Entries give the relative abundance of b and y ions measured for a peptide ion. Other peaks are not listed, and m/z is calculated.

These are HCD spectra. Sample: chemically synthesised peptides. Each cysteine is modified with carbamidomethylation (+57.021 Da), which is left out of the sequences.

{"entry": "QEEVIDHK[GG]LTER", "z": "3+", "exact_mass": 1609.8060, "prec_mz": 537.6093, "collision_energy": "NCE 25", "masses": [1012.52,897.49,760.43,741.88,718.85,714.33,677.36,612.84,563.30,518.29,506.76,449.25,405.21,387.15,380.72,304.16,258.11,175.12], "heights": [2,2,9,11,1,2,49,39,100,16,43,20,10,2,3,3,6,3], "annotation": ["y7","y6","y5","y11^2","b11^2","b6","y10^2","y9^2","y8^2","y4","y7^2","y6^2","y3","b3","y5^2","y2","b2","y1"]}

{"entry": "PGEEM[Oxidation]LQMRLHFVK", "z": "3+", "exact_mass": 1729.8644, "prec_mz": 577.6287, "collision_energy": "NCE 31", "masses": [817.41,792.89,788.90,743.35,724.38,673.29,669.82,659.86,601.29,560.20,530.31,413.17,393.25,284.12,246.18,155.08,147.11], "heights": [100,18,20,33,13,3,90,11,13,3,6,9,19,19,33,26,55], "annotation": ["y13^2","b13^2","y12^2","b12^2","y11^2","b6","b11^2","y10^2","b10^2","b5","y4","b4","y3","b3","y2","b2","y1"]}

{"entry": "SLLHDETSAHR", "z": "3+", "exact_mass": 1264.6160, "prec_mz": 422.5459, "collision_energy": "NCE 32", "masses": [952.42,815.36,796.38,700.34,695.34,589.80,571.29,566.29,533.26,476.72,470.25,451.27,408.19,383.21,348.17,312.18,286.15,235.63,201.12,192.11,175.12,156.59], "heights": [4,75,3,27,12,4,26,8,21,100,54,4,3,36,3,31,4,9,27,7,41,10], "annotation": ["y8","y7","b7","y6","b6","y10^2","y5","b5","y9^2","y8^2","y4","b4","y7^2","y3","b6^2","y2","y5^2","y4^2","b2","y3^2","y1","y2^2"]}

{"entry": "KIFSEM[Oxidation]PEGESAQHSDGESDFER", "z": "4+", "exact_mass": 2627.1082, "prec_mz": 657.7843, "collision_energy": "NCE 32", "masses": [1178.47,1041.41,978.46,954.38,938.88,890.36,839.35,825.83,797.32,775.66,752.36,732.80,689.29,653.77,653.29,626.26,605.33,589.74,566.26,476.29,451.23,389.25,376.69,304.16,242.19,226.12,175.12], "heights": [28,41,4,19,68,14,29,100,8,7,54,38,8,3,18,24,50,19,6,5,27,14,8,4,6,5,13], "annotation": ["y10","y9","b8","y8","y17^2","y16^2","y7","y15^2","y14^2","b21^3","b6","y13^2","y12^2","y11^2","y5","y17^3","b5","y10^2","y4","b4","y3","b3","b6^2","y2","b2","y3^2","y1"]}

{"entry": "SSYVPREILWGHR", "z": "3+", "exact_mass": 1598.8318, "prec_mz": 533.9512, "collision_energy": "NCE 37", "masses": [1045.57,932.48,910.49,819.40,781.45,756.91,713.39,690.36,668.36,631.86,582.33,555.28,533.80,369.20,338.13,312.18,185.10,175.12,175.07], "heights": [3,3,7,4,5,20,73,1,10,46,100,24,6,17,6,3,1,31,15], "annotation": ["b9","b8","y7","b7","y6","y12^2","y11^2","b6","y5","y10^2","y9^2","y4","y8^2","y3","b3","y2","y3^2","y1","b2"]}

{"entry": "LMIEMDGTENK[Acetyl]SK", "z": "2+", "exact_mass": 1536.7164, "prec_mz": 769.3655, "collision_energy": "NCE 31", "masses": [1424.64,1293.60,1180.52,1051.47,920.43,805.41,748.38,647.34,526.24,518.29,487.26,404.25,358.22,245.13,234.14,147.11], "heights": [4,35,64,70,58,55,9,15,2,23,12,14,15,100,10,6], "annotation": ["y12","y11","y10","y9","y8","y7","y6","y5","y9^2","y4","b4","y3","b3","b2","y2","y1"]}

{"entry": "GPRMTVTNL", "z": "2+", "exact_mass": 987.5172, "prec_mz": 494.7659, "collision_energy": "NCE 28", "masses": [857.43,743.39,642.34,543.27,442.22,429.22,372.20,347.19,321.67,311.18,246.14,132.10], "heights": [70,91,100,22,5,19,12,11,8,5,40,36], "annotation": ["b8","b7","b6","b5","b4","b8^2","b7^2","y3","b6^2","b3","y2","y1"]}

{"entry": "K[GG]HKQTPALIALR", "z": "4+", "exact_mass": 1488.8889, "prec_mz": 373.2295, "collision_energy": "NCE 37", "masses": [905.50,753.50,737.41,656.45,636.36,585.41,508.30,472.32,453.25,380.20,369.21,359.24,288.20,175.12], "heights": [2,2,4,3,4,11,5,50,4,17,2,100,21,55], "annotation": ["b7","y7","b5","y6","b4","y5","b3","y4","b7^2","b2","b5^2","y3","y2","y1"]}

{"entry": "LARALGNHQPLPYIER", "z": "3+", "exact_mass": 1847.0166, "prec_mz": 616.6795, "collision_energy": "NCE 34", "masses": [1015.56,961.53,887.50,833.47,790.45,696.42,677.36,586.34,582.37,580.31,529.80,525.35,481.27,417.25,341.23,339.18,304.16,185.13,175.12], "heights": [4,6,100,23,6,41,40,2,2,4,2,2,39,31,2,7,1,2,13], "annotation": ["y8","b9","y7","b8","y6","b7","y5","b11^2","b6","y4","b10^2","b5","b9^2","y3","b3","y5^2","y2","b2","y1"]}

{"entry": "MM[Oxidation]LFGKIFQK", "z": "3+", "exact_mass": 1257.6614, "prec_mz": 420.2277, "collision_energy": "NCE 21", "masses": [867.51,724.35,720.44,663.42,596.26,564.32,556.79,539.24,535.32,490.80,434.26,422.24,419.22,392.17,362.68,360.72,332.21,279.08,275.17,268.17,147.11], "heights": [7,4,9,1,2,100,2,2,16,81,22,19,2,7,2,7,3,18,3,8,9], "annotation": ["y7","b6","y6","y5","b5","y9^2","b9^2","b4","y4","y8^2","y7^2","y3","b7^2","b3","b6^2","y6^2","y5^2","b2","y2","y4^2","y1"]}